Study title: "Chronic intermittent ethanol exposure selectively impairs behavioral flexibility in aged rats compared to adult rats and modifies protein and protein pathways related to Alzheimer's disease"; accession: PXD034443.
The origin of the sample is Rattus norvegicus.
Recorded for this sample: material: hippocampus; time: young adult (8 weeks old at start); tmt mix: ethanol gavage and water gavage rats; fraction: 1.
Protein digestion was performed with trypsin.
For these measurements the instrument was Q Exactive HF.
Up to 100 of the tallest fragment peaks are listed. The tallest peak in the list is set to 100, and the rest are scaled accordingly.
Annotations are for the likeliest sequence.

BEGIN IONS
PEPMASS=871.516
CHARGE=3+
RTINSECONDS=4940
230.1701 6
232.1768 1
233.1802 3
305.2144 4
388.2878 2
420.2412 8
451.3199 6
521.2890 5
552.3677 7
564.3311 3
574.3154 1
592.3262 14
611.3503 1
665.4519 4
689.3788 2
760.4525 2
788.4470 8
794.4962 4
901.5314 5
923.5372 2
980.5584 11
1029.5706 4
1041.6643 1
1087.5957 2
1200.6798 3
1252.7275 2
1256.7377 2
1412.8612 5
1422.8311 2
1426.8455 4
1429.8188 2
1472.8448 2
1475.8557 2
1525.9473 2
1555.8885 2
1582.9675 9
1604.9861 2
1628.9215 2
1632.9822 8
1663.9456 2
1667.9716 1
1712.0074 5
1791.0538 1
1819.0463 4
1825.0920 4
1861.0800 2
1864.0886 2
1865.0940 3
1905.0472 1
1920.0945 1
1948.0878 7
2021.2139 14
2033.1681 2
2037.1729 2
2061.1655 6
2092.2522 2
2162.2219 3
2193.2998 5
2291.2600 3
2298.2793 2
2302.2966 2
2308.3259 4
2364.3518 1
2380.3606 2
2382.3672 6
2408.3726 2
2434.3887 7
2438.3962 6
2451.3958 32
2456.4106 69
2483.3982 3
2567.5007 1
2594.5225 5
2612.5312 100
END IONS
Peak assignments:
451.32 → y1 +K[TMTpro]
552.37 → y2 +T
665.45 → y3 +I
794.50 → y4 +E
923.54 → y5 +E
980.56 → y6 +G
1412.86 → y7 +K[TMTpro]
1525.95 → y8 +L
1582.97 → y9 +G
1712.01 → y10 +E
1825.09 → y11 +L
2021.21 → y13 +PV
2092.25 → y14 +A
2193.30 → y15 +T
420.24 → b1 +[TMTpro]-D
521.29 → b2 +T
592.33 → b3 +A
689.38 → b4 +P
788.45 → b5 +V
901.53 → b6 +L
1087.60 → b8 +EG
1200.68 → b9 +L
1632.98 → b10 +K[TMTpro]
1819.05 → b12 +GE
1948.09 → b13 +E
2061.17 → b14 +I
2162.22 → b15 +T
574.32 → b3-H2O
564.33 → a3
760.45 → a5
1604.99 → a10
1791.05 → a12
1920.09 → a13
2033.17 → a14
2612.53 → precursor
305.21 → cleaved tag
Match: [TMTpro]-DTAPVLEGLK[TMTpro]GEEITK[TMTpro] (0.99)
Mods: a TMTpro tag on the N-terminus, a TMTpro tag on K10 and a TMTpro tag on K16
Calculated monoisotopic mass: 2611.5254 Da
Intensity explained: 58%
Protein match: Mitochondrial proton/calcium exchanger protein (Letm1, Q5XIN6)
Position in protein: 526-541
Species: Rattus norvegicus
Observed mass: 2611.526 Da